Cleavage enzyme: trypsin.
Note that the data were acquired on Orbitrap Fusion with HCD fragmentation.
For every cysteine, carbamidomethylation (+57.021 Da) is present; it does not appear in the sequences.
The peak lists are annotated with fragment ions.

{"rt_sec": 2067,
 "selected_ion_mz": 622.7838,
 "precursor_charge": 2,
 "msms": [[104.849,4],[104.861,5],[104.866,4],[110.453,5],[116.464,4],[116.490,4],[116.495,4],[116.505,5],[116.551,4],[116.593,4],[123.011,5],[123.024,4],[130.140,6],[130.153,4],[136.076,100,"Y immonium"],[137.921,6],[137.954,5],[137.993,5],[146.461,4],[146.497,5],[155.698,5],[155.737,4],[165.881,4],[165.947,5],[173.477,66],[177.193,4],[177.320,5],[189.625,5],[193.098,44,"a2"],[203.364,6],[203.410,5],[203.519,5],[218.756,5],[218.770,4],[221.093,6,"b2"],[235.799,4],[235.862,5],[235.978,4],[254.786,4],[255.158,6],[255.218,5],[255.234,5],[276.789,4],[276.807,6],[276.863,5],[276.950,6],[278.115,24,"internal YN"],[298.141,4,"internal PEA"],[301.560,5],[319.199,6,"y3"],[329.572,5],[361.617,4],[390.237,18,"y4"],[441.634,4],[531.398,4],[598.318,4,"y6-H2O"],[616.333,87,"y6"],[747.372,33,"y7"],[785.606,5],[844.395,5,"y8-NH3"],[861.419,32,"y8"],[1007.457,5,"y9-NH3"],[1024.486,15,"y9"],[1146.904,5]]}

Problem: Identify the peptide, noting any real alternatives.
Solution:
- GYYNMPEATAK 0.99

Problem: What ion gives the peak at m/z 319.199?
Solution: Ion y3 is the peak at m/z 319.199: the last 3 residues (TAK), charge 1+.

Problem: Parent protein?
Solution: AMP-binding enzyme family protein (DVU_3065, Q726P1), residues 403 to 413.

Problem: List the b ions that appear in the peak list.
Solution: b2.

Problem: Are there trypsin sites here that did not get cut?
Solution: It has none.